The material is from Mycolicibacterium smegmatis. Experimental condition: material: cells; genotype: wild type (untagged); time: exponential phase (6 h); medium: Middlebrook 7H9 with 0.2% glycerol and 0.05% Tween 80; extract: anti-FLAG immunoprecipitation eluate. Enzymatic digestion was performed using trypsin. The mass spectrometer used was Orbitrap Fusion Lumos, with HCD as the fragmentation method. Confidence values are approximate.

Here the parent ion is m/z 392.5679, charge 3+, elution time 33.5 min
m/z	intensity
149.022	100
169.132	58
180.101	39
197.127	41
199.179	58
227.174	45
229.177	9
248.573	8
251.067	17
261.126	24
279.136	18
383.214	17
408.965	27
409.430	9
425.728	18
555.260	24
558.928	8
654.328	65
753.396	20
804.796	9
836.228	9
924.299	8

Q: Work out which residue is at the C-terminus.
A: Arginine (R).

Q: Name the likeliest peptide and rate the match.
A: LLVPVVGDAHR
Estimated confidence: 0.99

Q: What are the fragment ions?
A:
199.179 a2
227.174 b2
383.214 y3
425.728 y8^2
555.260 y5
654.328 y6
753.396 y7

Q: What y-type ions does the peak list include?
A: y3, y5, y6, y7 and y8.

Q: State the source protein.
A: Xaa-Pro dipeptidyl-peptidase C-terminal domain-containing protein (MSMEI_5144, I7FRY2), residues 557 to 567 (other genes whose proteins hold it: 1).

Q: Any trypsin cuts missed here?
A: None.

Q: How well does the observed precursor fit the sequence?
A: Calculated m/z: 392.5680; error: -0.3 ppm.